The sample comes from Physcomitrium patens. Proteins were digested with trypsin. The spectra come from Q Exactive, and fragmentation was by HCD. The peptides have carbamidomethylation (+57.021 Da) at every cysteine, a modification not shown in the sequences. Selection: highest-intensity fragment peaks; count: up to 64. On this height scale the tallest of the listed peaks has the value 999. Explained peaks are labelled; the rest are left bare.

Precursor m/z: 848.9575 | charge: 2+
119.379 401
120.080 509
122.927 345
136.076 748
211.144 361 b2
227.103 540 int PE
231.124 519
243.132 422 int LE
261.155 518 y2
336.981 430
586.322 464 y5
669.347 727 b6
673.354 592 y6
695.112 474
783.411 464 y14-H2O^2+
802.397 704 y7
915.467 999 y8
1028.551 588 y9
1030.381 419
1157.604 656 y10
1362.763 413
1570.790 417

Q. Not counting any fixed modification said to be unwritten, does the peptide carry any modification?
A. The answer is no.

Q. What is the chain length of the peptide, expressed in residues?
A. A total of 15 residues.

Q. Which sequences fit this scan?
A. LPESLELLESPEVNK
Confidence in the match: 99%
Next best: none

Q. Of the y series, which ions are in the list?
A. y2, y5, y6, y7, y8, y9 and y10.